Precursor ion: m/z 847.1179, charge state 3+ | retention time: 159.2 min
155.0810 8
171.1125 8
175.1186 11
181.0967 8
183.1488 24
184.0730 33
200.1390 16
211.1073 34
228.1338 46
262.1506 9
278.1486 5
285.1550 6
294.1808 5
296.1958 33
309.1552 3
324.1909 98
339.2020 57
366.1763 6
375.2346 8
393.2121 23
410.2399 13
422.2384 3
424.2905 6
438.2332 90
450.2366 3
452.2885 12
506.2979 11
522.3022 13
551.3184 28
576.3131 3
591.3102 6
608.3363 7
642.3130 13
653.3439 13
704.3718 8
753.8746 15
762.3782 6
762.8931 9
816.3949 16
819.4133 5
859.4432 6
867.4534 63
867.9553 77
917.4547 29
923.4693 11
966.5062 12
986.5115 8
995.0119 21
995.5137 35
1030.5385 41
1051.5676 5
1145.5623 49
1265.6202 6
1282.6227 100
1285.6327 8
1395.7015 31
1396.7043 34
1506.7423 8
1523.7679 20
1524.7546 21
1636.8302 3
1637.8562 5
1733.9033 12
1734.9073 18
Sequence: INLN(-nh3)LGPTPIQIHDLTYMFLSR
Match confidence: less likely
Could also be: IN(-nh3)LNLGPTPIQIHDLTYMFLSR (less likely)
Observed mass: 2538.332 Da
Fragment ions, taking the likeliest candidate:
* 175.1186 = y1
* 262.1506 = y2
* 375.2346 = y3
* 522.3022 = y4
* 653.3439 = y5
* 917.4547 = y7
* 1030.5385 = y8
* 1145.5623 = y9
* 1282.6227 = y10
* 1395.7015 = y11
* 1523.7679 = y12
* 762.3782 = y12 2+
* 1733.9033 = y14
* 867.4534 = y14 2+
* 966.5062 = y16 2+
* 995.0119 = y17 2+
* 1051.5676 = y18 2+
* 228.1338 = b2
* 438.2332 = b4
* 551.3184 = b5
* 608.3363 = b6
* 1506.7423 = y12-NH3
* 753.8746 = y12-NH3 2+
* 986.5115 = y17-NH3 2+
* 211.1073 = b2-NH3
* 324.1909 = b3-NH3
* 591.3102 = b6-NH3
* 200.1390 = a2
* 410.2399 = a4
* 155.0810 = GP internal
* 171.1125 = LG internal
* 339.2020 = PIQ internal
* 366.1763 = IHD internal
* 452.2885 = PIQI internal
* 704.3718 = PIQIHD internal
* 867.9553 = y14 2+ isotope
* 995.5137 = y17 2+ isotope
* 1396.7043 = y11 isotope
* 1734.9073 = y14 isotope

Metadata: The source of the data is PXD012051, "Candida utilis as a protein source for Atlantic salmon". Taxonomy: Salmo salar. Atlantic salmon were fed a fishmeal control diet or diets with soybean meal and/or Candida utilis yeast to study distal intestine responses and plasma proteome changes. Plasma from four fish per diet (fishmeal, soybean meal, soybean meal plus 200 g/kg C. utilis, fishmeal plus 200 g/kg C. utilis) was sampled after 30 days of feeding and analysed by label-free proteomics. The sample: material: blood plasma. The protease used was trypsin. MS instrument: Q Exactive.